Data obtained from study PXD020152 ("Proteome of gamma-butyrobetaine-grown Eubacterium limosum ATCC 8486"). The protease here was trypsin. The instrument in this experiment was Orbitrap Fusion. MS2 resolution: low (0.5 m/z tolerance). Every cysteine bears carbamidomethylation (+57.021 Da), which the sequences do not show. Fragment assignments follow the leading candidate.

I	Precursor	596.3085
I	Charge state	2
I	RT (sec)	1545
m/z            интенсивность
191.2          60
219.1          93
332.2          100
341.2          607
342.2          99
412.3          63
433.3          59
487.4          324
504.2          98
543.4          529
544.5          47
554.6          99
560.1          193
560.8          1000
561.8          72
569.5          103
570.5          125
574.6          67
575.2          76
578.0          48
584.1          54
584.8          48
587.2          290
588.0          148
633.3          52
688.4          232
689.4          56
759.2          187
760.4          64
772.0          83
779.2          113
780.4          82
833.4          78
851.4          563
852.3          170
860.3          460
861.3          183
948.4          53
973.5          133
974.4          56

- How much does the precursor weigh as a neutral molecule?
  The neutral mass is 1190.602 Da, from (m/z − 1.00728) × 2.

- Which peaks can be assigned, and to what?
  - y_3, 341.2
- b_8, 851.4
- y_8, 860.3
- y_9^2+, 487.4
- p-H2O^2+, 587.2
- y_6, 688.4
- y_7, 759.2
- y_8 iso1, 861.3
- b_8 iso1, 852.3
- y_9, 973.5
- b_3, 332.2
- b_5, 504.2
- b_2, 219.1
- b_7, 780.4
- b_8-H2O, 833.4
- y_7 iso1, 760.4
- y_4, 412.3
- a_2, 191.2
- b_4, 433.3
- y_9 iso1, 974.4
- y_6 iso1, 689.4
- b_9, 948.4
- b_6, 633.3

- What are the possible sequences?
  FAITAEM[Oxidation]APPK
Probability correct: 99%

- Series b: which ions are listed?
  b2, b3, b4, b5, b6, b7, b8 and b9.

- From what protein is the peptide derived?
  Methylenetetrahydrofolate reductase (yitJ, A0A6N2YTA1), residues 18 to 28 (not unique: other genes encoding it, 1).

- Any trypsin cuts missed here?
  None were missed.

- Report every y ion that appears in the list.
  y3, y4, y6, y7, y8 and y9.